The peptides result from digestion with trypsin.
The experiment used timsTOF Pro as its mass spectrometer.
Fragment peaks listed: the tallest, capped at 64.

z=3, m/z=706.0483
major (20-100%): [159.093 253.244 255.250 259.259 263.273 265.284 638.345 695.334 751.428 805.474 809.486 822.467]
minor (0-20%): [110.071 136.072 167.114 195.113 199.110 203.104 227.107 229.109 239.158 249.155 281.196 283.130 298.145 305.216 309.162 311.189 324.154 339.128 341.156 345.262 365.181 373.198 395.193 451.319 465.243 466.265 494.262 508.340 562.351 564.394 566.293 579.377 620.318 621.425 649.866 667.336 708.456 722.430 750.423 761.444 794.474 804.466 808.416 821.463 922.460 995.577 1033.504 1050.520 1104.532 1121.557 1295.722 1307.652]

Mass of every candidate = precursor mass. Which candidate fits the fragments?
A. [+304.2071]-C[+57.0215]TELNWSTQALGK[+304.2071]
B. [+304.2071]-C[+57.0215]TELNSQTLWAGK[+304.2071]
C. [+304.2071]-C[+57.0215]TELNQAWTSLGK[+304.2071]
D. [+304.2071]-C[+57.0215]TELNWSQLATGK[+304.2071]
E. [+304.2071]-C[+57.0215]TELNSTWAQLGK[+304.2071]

Answer: C

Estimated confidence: near certain
What each peak is: Imm-W 159.093, whole tag 305.216, y1 451.319, b1 465.243, y2 508.340, b2 566.293, y3 621.425, a3 667.336, b3 695.334, y4 708.456, b4 808.416, b5 922.460, y6 995.577, b6 1050.520, b7-NH3 1104.532, b7 1121.557